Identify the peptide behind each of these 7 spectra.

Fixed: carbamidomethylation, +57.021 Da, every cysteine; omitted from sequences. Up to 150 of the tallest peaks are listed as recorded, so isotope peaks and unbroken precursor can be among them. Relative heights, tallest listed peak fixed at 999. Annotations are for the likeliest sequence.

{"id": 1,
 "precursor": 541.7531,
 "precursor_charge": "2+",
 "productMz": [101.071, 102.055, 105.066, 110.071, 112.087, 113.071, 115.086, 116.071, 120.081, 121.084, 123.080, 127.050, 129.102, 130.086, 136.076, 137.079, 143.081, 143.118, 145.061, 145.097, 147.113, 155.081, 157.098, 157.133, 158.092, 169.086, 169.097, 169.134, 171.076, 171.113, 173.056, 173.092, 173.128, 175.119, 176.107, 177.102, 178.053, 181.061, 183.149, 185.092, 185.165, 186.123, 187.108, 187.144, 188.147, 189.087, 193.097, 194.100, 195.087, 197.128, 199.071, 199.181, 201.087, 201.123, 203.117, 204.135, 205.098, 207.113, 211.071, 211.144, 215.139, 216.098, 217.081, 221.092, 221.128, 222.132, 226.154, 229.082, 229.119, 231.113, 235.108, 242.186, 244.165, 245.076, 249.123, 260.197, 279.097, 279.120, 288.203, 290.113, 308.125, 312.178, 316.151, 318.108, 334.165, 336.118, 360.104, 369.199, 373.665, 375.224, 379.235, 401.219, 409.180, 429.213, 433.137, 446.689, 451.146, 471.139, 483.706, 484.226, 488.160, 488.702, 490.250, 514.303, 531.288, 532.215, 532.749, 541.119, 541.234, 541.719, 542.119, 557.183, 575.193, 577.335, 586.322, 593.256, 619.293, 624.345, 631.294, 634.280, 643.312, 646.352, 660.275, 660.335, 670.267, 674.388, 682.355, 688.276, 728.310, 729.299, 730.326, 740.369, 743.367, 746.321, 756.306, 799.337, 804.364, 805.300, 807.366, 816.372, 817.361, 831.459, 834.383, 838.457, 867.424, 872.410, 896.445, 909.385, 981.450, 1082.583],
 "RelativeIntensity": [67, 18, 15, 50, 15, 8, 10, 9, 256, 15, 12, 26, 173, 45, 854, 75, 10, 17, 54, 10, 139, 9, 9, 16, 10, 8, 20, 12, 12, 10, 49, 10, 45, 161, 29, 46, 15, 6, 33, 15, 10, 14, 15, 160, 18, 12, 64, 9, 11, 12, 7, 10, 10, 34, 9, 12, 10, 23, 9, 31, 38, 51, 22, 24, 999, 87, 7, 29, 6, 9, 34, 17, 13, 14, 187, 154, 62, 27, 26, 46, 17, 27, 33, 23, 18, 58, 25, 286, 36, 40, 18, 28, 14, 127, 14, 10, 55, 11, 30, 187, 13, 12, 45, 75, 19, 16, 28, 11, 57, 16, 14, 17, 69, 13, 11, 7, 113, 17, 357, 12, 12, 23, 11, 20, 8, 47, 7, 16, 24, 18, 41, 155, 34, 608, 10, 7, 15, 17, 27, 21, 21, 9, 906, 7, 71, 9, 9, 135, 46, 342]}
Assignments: 147.11 (y(1)) | 260.20 (y(2)) | 375.22 (y(3)) | 490.25 (y(4)) | 619.29 (y(5)) | 834.38 (y(7)) | 981.45 (y(8)) | 249.12 (b(2)) | 593.26 (b(5)) | 129.10 (y(1)-H2O) | 130.09 (y(1)-NH3) | 242.19 (y(2)-H2O) | 730.33 (y(6)-NH3) | 816.37 (y(7)-H2O) | 817.36 (y(7)-NH3) | 409.18 (y(7)-NH3^2) | 231.11 (b(2)-H2O) | 805.30 (b(7)-H2O) | 221.13 (a(2)) | 532.75 (precursor-H2O^2) | 360.10 (int EDD) | 488.16 (int QEDD) | 101.07 (imm(Q)) | 102.06 (imm(E)) | 120.08 (imm(F)) | 121.08 (imm(F)+i) | 222.13 (a(2)+i)
Leading candidate: TFSQEDDIK (almost certain, 99%)
Matched intensity: 37%; Cleavages seen: 7 of 8

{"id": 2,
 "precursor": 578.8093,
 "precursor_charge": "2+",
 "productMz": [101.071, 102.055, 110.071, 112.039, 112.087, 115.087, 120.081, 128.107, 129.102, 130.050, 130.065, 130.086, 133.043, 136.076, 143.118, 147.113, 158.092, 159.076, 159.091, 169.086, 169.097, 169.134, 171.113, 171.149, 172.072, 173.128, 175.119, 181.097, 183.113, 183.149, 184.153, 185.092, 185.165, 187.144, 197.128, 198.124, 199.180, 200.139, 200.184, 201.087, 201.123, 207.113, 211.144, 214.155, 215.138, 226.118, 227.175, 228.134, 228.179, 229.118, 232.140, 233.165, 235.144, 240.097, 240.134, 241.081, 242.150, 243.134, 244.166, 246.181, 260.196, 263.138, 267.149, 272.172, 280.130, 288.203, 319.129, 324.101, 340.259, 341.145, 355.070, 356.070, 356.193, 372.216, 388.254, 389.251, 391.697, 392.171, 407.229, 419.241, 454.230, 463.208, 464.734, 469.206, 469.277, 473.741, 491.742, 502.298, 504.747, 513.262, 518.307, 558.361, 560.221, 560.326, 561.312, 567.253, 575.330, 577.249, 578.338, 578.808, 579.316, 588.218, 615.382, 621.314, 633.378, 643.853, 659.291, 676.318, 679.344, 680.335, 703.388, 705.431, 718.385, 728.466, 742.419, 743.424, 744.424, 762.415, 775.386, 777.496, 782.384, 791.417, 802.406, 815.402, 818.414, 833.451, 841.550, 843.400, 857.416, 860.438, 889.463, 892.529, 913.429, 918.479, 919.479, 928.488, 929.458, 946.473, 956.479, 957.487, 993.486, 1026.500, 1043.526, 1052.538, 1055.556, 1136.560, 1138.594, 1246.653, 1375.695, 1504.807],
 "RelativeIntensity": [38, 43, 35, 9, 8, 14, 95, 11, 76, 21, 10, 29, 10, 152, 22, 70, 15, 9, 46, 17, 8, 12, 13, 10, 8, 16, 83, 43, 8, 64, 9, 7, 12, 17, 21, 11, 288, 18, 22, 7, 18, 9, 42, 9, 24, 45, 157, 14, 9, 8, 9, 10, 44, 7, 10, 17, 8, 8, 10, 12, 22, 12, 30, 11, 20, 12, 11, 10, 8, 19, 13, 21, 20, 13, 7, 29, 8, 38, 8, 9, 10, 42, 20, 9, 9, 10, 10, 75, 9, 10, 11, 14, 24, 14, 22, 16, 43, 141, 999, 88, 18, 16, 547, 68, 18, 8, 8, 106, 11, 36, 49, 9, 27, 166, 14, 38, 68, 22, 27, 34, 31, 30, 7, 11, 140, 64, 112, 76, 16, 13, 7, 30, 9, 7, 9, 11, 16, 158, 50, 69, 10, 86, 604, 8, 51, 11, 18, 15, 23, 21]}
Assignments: 175.12 (y(1)) | 288.20 (y(2)) | 389.25 (y(3)) | 575.33 (y(4)) | 703.39 (y(5)) | 818.41 (y(6)) | 946.47 (y(7)) | 473.74 (y(7)^2) | 1043.53 (y(8)) | 211.14 (b(2)) | 454.23 (b(4)) | 158.09 (y(1)-NH3) | 464.73 (y(7)-H2O^2) | 1026.50 (y(8)-NH3) | 513.26 (y(8)-H2O^2) | 183.15 (a(2)) | 578.81 (precursor^2) | 341.15 (int PQD) | 469.21 (int PQDQ) | 101.07 (imm(Q)) | 112.09 (imm(R-NH3)) | 159.09 (imm(W)) | 184.15 (a(2)+i)
Leading candidate: LPQDQWTLR (almost certain, 99%)
Matched intensity: 23%; Cleavages seen: 8 of 8

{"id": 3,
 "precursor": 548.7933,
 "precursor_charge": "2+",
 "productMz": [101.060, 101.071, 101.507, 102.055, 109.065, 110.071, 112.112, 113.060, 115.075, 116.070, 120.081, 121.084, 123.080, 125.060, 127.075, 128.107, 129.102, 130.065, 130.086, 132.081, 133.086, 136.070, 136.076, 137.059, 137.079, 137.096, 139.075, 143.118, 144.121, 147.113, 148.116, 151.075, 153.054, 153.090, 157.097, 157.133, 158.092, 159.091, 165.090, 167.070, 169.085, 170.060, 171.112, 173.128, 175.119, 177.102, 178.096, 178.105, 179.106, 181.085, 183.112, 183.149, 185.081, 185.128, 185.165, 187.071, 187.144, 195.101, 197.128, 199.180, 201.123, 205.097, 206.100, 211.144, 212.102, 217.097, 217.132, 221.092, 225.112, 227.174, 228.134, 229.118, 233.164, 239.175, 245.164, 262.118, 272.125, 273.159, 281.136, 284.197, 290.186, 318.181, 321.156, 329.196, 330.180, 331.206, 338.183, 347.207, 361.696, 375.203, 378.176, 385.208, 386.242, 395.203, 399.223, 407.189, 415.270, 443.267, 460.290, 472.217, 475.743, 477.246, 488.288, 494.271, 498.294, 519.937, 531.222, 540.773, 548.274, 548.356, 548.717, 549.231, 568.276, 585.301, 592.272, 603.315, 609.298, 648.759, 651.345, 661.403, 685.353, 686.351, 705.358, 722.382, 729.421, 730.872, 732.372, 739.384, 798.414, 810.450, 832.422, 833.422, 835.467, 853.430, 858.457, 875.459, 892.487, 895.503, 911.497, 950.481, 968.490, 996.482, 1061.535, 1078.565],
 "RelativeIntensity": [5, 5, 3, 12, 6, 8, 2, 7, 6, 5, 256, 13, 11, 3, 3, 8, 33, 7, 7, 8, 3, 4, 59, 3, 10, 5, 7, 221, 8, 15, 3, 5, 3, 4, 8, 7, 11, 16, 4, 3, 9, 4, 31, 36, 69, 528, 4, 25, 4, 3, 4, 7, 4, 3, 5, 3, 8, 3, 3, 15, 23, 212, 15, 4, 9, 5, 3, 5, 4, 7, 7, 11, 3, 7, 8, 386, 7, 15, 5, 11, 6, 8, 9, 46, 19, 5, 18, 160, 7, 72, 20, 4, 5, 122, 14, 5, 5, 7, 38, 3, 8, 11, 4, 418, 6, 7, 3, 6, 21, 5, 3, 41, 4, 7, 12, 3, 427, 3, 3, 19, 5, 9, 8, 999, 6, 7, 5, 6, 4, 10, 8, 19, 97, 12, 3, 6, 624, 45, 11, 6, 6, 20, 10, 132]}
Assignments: 175.12 (y(1)) | 338.18 (y(2)) | 395.20 (y(3)) | 494.27 (y(4)) | 609.30 (y(5)) | 722.38 (y(6)) | 361.70 (y(6)^2) | 835.47 (y(7)) | 892.49 (y(8)) | 205.10 (b(2)) | 262.12 (b(3)) | 375.20 (b(4)) | 488.29 (b(5)) | 603.32 (b(6)) | 158.09 (y(1)-NH3) | 321.16 (y(2)-NH3) | 378.18 (y(3)-NH3) | 477.25 (y(4)-NH3) | 592.27 (y(5)-NH3) | 705.36 (y(6)-NH3) | 875.46 (y(8)-NH3) | 585.30 (b(6)-H2O) | 177.10 (a(2)) | 347.21 (a(4)) | 460.29 (a(5)) | 129.10 (int VG-CO) | 143.12 (int GI-CO) | 157.10 (int VG) | 171.11 (int GI) | 199.18 (int IL-CO) | 201.12 (int LD-CO) | 221.09 (int GY) | 227.17 (int IL) | 229.12 (int LD) | 272.13 (int DVG) | 284.20 (int GIL) | 318.18 (int FGI) | 385.21 (int LDVG) | 399.22 (int GILD) | 120.08 (imm(F)) | 136.08 (imm(Y)) | 121.08 (imm(F)+i) | 137.08 (imm(Y)+i) | 144.12 (int GI-CO+i) | 178.11 (a(2)+i) | 206.10 (b(2)+i)
Leading candidate: GFGILDVGYR (almost certain, 99%)
Matched intensity: 85%; Cleavages seen: 8 of 9

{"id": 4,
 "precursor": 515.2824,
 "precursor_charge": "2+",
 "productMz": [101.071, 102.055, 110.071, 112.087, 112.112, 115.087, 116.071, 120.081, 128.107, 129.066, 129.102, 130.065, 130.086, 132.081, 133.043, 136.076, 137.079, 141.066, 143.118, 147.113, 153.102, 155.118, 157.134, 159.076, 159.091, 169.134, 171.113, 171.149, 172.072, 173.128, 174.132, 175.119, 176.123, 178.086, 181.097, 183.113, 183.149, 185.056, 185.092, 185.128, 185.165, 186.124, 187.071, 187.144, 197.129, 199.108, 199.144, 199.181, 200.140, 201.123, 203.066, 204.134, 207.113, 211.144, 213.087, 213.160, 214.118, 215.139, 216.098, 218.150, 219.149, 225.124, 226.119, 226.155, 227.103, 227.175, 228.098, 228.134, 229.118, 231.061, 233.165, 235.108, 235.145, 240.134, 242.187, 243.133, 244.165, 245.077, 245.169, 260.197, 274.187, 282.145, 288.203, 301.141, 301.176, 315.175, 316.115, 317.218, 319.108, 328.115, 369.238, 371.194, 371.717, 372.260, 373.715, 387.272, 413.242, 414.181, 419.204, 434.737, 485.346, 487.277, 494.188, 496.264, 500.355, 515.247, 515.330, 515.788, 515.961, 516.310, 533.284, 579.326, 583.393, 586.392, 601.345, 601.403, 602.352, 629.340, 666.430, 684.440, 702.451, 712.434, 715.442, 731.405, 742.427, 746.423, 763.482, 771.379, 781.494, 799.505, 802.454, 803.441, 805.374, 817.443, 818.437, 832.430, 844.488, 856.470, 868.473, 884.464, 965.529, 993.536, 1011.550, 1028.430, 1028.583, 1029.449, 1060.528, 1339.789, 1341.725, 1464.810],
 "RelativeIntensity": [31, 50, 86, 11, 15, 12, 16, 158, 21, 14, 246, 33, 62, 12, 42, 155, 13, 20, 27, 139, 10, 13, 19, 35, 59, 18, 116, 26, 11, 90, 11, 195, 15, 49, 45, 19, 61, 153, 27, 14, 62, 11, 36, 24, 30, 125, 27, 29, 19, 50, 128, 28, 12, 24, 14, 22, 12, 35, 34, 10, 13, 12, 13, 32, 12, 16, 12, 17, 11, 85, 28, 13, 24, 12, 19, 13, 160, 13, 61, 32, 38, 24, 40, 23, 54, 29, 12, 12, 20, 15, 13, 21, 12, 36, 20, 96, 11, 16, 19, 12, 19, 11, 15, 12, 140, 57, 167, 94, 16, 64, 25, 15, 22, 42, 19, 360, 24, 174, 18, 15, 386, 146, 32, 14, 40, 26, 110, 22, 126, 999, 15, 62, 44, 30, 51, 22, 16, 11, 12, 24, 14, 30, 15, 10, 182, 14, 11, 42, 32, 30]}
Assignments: 175.12 (y(1)) | 274.19 (y(2)) | 387.27 (y(3)) | 500.36 (y(4)) | 601.40 (y(5)) | 702.45 (y(6)) | 799.51 (y(7)) | 231.06 (b(2)) | 328.12 (b(3)) | 583.39 (y(5)-H2O) | 684.44 (y(6)-H2O) | 781.49 (y(7)-H2O) | 203.07 (a(2)) | 413.24 (int PTTL) | 112.09 (imm(R-NH3)) | 176.12 (y(1)+i)
Leading candidate: DDPTTLLVR (almost certain, 99%)
Matched intensity: 34%; Cleavages seen: 7 of 8

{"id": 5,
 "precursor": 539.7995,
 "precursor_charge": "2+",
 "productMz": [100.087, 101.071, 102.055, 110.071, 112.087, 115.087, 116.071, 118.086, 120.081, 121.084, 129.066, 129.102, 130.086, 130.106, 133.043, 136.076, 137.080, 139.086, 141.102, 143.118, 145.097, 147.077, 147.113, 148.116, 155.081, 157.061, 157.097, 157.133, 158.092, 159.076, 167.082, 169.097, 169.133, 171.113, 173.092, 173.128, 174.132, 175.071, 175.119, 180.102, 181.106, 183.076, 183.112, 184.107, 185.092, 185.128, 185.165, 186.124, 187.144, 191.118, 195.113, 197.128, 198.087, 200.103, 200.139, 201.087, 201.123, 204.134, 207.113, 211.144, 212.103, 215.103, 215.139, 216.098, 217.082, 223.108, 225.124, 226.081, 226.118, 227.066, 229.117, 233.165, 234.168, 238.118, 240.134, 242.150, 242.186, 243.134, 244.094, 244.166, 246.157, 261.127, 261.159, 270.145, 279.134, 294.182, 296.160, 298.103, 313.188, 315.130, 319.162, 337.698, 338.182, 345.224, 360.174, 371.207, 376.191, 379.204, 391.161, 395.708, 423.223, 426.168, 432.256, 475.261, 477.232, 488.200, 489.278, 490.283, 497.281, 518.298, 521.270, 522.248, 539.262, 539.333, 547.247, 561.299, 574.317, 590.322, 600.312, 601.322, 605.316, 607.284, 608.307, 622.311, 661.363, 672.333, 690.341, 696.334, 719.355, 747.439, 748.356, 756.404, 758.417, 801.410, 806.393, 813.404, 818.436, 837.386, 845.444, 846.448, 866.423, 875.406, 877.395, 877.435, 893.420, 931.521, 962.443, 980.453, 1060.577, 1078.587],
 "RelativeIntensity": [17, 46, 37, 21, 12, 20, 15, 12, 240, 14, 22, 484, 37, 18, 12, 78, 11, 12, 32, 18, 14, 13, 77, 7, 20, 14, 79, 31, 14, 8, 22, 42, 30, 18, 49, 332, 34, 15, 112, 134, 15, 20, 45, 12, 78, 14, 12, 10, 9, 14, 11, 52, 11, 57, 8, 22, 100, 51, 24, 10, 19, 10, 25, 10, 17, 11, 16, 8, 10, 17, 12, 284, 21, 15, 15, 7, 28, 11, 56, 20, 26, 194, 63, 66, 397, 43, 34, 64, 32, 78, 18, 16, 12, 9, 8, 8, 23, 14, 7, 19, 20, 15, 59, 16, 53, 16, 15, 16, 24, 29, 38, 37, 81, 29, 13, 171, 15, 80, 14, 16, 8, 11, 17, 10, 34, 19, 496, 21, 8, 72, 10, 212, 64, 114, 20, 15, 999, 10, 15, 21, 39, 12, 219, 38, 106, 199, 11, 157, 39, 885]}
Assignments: 175.12 (y(1)) | 246.16 (y(2)) | 345.22 (y(3)) | 432.26 (y(4)) | 561.30 (y(5)) | 690.34 (y(6)) | 818.44 (y(7)) | 931.52 (y(8)) | 261.16 (b(2)) | 518.30 (b(4)) | 158.09 (y(1)-NH3) | 672.33 (y(6)-H2O) | 801.41 (y(7)-NH3) | 233.17 (a(2)) | 1078.59 (precursor) | 102.06 (imm(E)) | 112.09 (imm(R-NH3)) | 120.08 (imm(F)) | 121.08 (imm(F)+i) | 234.17 (a(2)+i)
Leading candidate: FLKEESVAR (almost certain, 99%)
Matched intensity: 41%; Cleavages seen: 8 of 8

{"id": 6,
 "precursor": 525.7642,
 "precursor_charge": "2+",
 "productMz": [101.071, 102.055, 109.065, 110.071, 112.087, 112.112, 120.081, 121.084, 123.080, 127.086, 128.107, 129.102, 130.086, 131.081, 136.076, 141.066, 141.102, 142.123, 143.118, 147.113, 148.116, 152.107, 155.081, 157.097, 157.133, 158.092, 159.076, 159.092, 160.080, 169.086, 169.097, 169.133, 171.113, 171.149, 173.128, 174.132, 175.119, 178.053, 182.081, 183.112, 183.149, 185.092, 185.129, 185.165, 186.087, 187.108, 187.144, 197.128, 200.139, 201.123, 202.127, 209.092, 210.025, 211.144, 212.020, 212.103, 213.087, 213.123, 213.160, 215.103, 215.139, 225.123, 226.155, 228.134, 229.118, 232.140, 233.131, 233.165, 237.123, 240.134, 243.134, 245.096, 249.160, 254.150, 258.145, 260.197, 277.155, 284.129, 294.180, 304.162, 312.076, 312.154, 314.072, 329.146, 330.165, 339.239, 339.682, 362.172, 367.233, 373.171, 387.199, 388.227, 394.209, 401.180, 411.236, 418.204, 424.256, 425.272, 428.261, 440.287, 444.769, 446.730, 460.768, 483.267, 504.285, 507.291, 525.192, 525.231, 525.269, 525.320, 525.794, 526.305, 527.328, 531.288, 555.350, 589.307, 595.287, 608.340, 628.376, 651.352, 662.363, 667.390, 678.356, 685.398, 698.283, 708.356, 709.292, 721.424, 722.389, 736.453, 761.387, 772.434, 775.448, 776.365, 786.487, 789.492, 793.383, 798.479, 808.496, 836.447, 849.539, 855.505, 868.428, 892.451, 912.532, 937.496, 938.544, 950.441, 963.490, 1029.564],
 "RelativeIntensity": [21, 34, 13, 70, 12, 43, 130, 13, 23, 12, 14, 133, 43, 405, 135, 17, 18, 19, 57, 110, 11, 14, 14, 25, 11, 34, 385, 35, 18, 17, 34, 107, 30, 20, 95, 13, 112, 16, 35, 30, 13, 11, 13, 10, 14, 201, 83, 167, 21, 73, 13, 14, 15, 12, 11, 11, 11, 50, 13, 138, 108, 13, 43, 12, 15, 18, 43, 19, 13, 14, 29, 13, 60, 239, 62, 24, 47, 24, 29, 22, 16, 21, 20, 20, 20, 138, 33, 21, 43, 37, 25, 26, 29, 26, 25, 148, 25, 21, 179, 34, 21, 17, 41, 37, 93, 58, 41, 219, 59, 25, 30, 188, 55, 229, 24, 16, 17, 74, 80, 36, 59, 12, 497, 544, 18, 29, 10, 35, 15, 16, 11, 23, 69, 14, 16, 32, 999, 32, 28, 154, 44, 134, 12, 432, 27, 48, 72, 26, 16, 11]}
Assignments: 175.12 (y(1)) | 304.16 (y(2)) | 418.20 (y(3)) | 531.29 (y(4)) | 678.36 (y(5)) | 339.68 (y(5)^2) | 793.38 (y(6)) | 892.45 (y(7)) | 446.73 (y(7)^2) | 963.49 (y(8)) | 159.08 (b(2)) | 258.15 (b(3)) | 373.17 (b(4)) | 158.09 (y(1)-NH3) | 401.18 (y(3)-NH3) | 141.07 (b(2)-H2O) | 240.13 (b(3)-H2O) | 131.08 (a(2)) | 143.12 (int AV-CO) | 171.11 (int AV) | 187.11 (int VD-CO) | 200.14 (int LN-CO) | 215.10 (int VD) | 228.13 (int LN) | 362.17 (int VDF) | 102.06 (imm(E)) | 112.09 (imm(R-NH3)) | 120.08 (imm(F)) | 121.08 (imm(F)+i) | 160.08 (b(2)+i)
Leading candidate: SAVDFLNER (almost certain, 99%)
Matched intensity: 42%; Cleavages seen: 8 of 8; Protein: Large ribosomal subunit protein uL4c (RPL4, O80361)

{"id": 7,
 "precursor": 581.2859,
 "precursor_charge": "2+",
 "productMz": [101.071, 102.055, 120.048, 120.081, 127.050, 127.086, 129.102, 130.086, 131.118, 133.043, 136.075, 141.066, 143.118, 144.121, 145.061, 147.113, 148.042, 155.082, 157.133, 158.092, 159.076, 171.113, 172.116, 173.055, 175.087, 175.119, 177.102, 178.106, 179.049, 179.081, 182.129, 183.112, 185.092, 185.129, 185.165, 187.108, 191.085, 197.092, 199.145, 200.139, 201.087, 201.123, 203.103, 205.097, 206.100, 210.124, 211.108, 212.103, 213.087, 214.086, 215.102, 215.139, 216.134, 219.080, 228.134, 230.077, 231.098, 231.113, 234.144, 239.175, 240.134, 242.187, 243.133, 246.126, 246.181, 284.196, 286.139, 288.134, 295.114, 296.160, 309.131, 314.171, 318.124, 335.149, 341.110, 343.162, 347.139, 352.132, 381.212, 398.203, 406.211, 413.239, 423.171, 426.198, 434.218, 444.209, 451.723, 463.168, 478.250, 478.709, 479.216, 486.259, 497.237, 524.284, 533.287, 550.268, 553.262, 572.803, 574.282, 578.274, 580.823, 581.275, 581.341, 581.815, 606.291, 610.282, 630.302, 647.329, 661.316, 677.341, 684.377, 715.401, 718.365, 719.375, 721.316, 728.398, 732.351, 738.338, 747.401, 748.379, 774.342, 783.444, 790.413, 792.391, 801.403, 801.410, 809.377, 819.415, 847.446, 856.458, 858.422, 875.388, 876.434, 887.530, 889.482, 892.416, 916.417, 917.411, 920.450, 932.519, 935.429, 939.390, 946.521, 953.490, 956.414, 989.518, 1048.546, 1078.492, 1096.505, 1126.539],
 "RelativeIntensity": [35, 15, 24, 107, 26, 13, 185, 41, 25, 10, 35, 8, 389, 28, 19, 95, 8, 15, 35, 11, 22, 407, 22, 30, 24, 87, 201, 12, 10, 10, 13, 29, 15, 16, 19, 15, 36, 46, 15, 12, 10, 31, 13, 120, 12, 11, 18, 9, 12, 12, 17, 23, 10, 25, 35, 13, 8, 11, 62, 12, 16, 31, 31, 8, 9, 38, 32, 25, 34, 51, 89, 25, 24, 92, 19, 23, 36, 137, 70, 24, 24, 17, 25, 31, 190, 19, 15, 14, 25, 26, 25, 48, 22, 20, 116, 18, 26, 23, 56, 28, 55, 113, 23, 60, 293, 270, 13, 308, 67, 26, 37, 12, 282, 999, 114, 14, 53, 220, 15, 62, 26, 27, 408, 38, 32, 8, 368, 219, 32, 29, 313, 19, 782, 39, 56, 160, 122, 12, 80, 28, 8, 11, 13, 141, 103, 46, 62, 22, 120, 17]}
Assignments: 175.12 (y(1)) | 335.15 (y(2)) | 434.22 (y(3)) | 533.29 (y(4)) | 647.33 (y(5)) | 718.37 (y(6)) | 819.42 (y(7)) | 876.43 (y(8)) | 989.52 (y(9)) | 173.06 (b(2)) | 286.14 (b(3)) | 343.16 (b(4)) | 444.21 (b(5)) | 158.09 (y(1)-NH3) | 318.12 (y(2)-NH3) | 630.30 (y(5)-NH3) | 801.40 (y(7)-H2O) | 858.42 (y(8)-H2O) | 486.26 (y(9)-H2O^2) | 426.20 (b(5)-H2O) | 497.24 (b(6)-H2O) | 145.06 (a(2)) | 133.04 (imm(C(cam)))
Leading candidate: GDIGTANVVCR (almost certain, 99%)
Matched intensity: 26%; Cleavages seen: 9 of 10

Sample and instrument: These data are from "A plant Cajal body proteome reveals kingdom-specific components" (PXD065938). Sampled organism(s): Nicotiana benthamiana. Enzyme used for proteolysis: trypsin. Fragments with a clear isotope pattern were recalculated as singly charged ions.